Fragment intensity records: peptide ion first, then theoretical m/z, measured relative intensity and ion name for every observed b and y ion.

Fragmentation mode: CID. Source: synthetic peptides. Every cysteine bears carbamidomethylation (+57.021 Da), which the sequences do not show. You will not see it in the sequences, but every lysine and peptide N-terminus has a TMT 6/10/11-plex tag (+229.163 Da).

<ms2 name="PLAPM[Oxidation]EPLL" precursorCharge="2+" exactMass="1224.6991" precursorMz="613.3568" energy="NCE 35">
<moz>245.186 342.239 440.307 471.281 511.344 715.370 755.432 786.407 884.475 981.528 1094.612</moz>
<abundance>0.04 0.55 0.22 0.16 0.93 0.62 0.15 0.16 1.00 0.02 0.04</abundance>
<label>"y2" "y3" "b2" "y4" "b3" "y6" "b5" "y7" "b6" "b7" "b8"</label>
</ms2>

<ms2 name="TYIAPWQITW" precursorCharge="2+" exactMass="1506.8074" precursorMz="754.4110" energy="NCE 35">
<moz>306.145 419.229 494.281 547.287 607.365 678.402 830.420 901.457 961.534 1089.593 1202.677 1303.725</moz>
<abundance>0.44 0.06 0.03 0.06 0.41 1.00 0.69 0.34 0.12 0.28 0.81 0.06</abundance>
<label>"y2" "y3" "b2" "y4" "b3" "b4" "y6" "y7" "b6" "b7" "b8" "b9"</label>
</ms2>

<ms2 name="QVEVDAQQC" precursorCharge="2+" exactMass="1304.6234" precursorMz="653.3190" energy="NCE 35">
<moz>307.107 358.229 435.166 457.297 506.203 586.340 621.230 685.408 720.298 800.435 849.341 871.472 948.409 999.531 1127.589</moz>
<abundance>0.34 0.04 0.22 0.12 0.15 0.27 0.56 0.64 0.19 0.32 0.08 0.53 0.05 1.00 0.59</abundance>
<label>"y2" "b1" "y3" "b2" "y4" "b3" "y5" "b4" "y6" "b5" "y7" "b6" "y8" "b7" "b8"</label>
</ms2>

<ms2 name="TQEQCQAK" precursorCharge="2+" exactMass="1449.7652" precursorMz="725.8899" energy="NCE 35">
<moz>331.218 376.276 432.234 447.313 459.276 496.755 560.785 575.371 588.319 716.378 735.402 863.461 876.408 992.503 1004.467 1075.504 1120.562</moz>
<abundance>0.18 0.60 0.03 0.30 0.27 0.05 0.20 0.21 0.72 1.00 0.38 0.58 0.18 0.41 0.36 0.38 0.29</abundance>
<label>"b1" "y1" "y5 2+" "y2" "b2" "y6 2+" "y7 2+" "y3" "b3" "b4" "y4" "y5" "b5" "y6" "b6" "b7" "y7"</label>
</ms2>

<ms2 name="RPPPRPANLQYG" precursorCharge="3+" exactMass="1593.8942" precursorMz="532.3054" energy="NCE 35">
<moz>193.639 239.103 367.161 386.271 417.269 465.795 480.245 483.324 501.314 558.335 580.377 605.322 614.877 665.325 678.907 760.438 762.378</moz>
<abundance>0.01 0.10 0.02 0.04 0.04 0.01 0.02 0.02 0.08 0.05 0.01 0.03 0.12 0.09 1.00 0.02 0.01</abundance>
<label>"b1 2+" "y2" "y3" "b1" "b5 2+" "b6 2+" "y4" "b2" "b7 2+" "b8 2+" "b3" "y11 2+" "b9 2+" "y6" "b10 2+" "b11 2+" "y7"</label>
</ms2>

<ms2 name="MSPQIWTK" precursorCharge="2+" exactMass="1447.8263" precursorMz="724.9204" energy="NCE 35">
<moz>361.211 376.276 448.243 477.323 501.303 545.295 663.403 673.354 776.487 786.438 904.545 972.517 1001.598 1073.565 1088.630</moz>
<abundance>0.38 0.24 0.58 0.39 0.02 0.02 0.72 0.31 0.24 0.42 0.06 0.22 1.00 0.13 0.50</abundance>
<label>"b1" "y1" "b2" "y2" "y6 2+" "b3" "y3" "b4" "y4" "b5" "y5" "b6" "y6" "b7" "y7"</label>
</ms2>

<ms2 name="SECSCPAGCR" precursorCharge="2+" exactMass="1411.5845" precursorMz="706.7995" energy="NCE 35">
<moz>317.202 335.150 392.171 404.165 446.245 463.208 560.261 606.275 693.307 720.292 807.324 853.338 950.391 967.354 1021.428 1078.449 1096.397 1238.480</moz>
<abundance>0.18 0.03 0.10 0.03 0.43 0.05 0.72 0.31 0.20 0.15 0.27 1.00 0.14 0.61 0.73 0.27 0.24 0.25</abundance>
<label>"b1" "y2" "y3" "y7 2+" "b2" "y4" "y5" "b3" "b4" "y6" "y7" "b5" "b6" "y8" "b7" "b8" "y9" "b9"</label>
</ms2>

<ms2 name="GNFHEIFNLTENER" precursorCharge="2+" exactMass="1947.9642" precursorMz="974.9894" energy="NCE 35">
<moz>287.192 304.162 401.235 418.204 511.749 537.782 547.247 548.303 568.291 594.804 632.812 648.295 651.346 685.362 701.341 701.869 761.379 766.391 774.876 814.405 823.412 831.897 875.422 887.934 927.489 1022.490 1074.557 1135.574 1188.600 1264.617 1301.684 1401.676 1402.732 1531.774 1548.744 1645.817 1662.787 1774.860</moz>
<abundance>0.04 0.04 0.25 0.24 0.06 0.12 0.18 0.29 0.04 0.18 0.27 0.20 0.14 0.47 0.10 0.08 0.22 0.04 0.12 1.00 0.16 0.16 0.29 0.18 0.53 0.65 0.31 0.73 0.33 0.49 0.24 0.45 0.31 0.16 0.10 0.06 0.06 0.24</abundance>
<label>"b1" "y2" "b2" "y3" "y8 2+" "b7 2+" "y4" "b3" "y9 2+" "b8 2+" "y10 2+" "y5" "b9 2+" "b4" "y11 2+" "b10 2+" "y6" "b11 2+" "y12 2+" "b5" "b12 2+" "y13 2+" "y7" "b13 2+" "b6" "y8" "b7" "y9" "b8" "y10" "b9" "y11" "b10" "b11" "y12" "b12" "y13" "b13"</label>
</ms2>